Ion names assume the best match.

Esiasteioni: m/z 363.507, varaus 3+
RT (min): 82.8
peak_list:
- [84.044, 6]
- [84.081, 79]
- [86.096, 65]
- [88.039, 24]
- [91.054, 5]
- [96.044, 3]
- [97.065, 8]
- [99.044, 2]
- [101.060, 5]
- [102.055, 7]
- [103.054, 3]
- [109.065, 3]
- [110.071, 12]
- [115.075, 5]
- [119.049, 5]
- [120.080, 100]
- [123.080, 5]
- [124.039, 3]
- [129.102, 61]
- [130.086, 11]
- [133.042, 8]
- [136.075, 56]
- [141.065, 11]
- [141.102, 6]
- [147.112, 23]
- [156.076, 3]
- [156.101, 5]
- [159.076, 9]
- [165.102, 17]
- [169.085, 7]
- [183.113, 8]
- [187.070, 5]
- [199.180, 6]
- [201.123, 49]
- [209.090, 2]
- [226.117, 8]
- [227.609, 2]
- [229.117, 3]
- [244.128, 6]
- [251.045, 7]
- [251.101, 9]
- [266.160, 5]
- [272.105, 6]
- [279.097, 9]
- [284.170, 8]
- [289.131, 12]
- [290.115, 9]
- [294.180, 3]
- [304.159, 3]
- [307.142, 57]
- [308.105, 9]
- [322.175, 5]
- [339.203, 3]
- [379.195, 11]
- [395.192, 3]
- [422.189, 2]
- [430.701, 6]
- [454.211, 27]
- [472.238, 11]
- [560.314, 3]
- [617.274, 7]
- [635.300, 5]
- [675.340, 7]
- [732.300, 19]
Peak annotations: y1 +K at 147.112, y2 +C[Carbamidomethyl] at 307.142, y3 +F at 454.211, y3++ at 227.609, y4 +Y at 617.274, y5 +D at 732.300, y6++ +K at 430.701, b2 +DL at 229.117, b4 +KD at 472.238, b5 +Y at 635.300, y1-H2O at 129.102, y1-NH3 at 130.086, y2-H2O at 289.131, y2-NH3 at 290.115, y6-NH3++ at 422.189, b3-H2O at 339.203, a1 at 88.039, a2 at 201.123, int KD at 244.128, int DY-CO at 251.101, int DY at 279.097, int FC[Carbamidomethyl] at 308.105, Imm-K-NH3 at 84.081, Imm-L/I at 86.096, Imm-F at 120.080, Imm-C(cam) at 133.042, Imm-Y at 136.075
Potential peptides:
  DLKDYFC[Carbamidomethyl]K, confident, 99%
Mods: carbamidomethylation on C7
Chemical formula: C49H73N11O15S
Calculated mass: 1087.5008 Da
Explained intensity: 76%
Bond coverage: 6 of 7
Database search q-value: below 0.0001
Measured neutral mass: 1087.499 Da
Residues whose order the peaks leave open: D1-L2

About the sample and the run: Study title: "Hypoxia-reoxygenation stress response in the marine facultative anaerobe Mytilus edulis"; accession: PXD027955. Sample source (organism): Mytilus edulis. Conditions of this sample: material: digestive gland mitochondria; extract: phosphoprotein enrichment; treatment: normoxic control. enzyme=trypsin. Spectra from Q Exactive.